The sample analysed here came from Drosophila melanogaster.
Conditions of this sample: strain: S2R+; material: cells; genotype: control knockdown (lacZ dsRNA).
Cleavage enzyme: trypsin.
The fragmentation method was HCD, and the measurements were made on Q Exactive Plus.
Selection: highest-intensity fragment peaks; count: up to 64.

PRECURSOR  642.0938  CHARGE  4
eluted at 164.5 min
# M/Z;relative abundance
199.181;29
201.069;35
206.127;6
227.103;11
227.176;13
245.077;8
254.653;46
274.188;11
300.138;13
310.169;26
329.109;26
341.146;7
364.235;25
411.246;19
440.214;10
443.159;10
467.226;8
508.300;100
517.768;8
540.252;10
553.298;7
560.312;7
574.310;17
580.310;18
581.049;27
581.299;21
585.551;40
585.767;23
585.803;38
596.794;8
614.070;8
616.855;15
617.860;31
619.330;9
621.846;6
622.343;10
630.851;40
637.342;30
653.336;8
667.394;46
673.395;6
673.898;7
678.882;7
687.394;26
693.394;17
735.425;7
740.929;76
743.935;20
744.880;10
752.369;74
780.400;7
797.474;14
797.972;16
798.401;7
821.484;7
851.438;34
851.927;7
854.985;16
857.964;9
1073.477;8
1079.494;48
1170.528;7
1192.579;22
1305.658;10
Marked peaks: y4 508.30, y6 752.37, y8 1079.49, y4^2 254.65, b11^2 630.85, y19^4 585.55, y19^4+i 585.80, y7 851.44, y5 637.34, a2 199.18, y5-H2O^2 310.17, b12^2 687.39, b3 364.24, y9 1192.58, b13^2 743.94, y3 411.25, b5 580.31, b6 693.39, b2 227.18, y2 274.19, int PE 227.10, int C(nem)VD 443.16, int PENV 440.21, y8^2 540.25, b11-NH3^2 622.34, y10 1305.66, b14^2 857.96, y5-H2O 619.33, y9^2 596.79, int IHTD 467.23, y10^2 653.34, int DE 245.08, b7 821.48, b13-NH3^2 735.43, b12-NH3^2 678.88, y19^3 780.40, int PEN 341.15, int PENVL 553.30, b11-H2O^2 621.85, y3^2 206.13
Call: IIHTDIKPENVLLC(nem)VDEPHVR
Match probability: 99%
Next best: nothing close
PTMs: N-ethylmaleimide on C14
Calculated mass: 2564.3421 Da
Precursor error: +1.6 ppm
Explained intensity: 65%
Cleavages seen: 14 of 20
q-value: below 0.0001
Residues the ladder does not order: T4-D5, P8-V11, V20-R21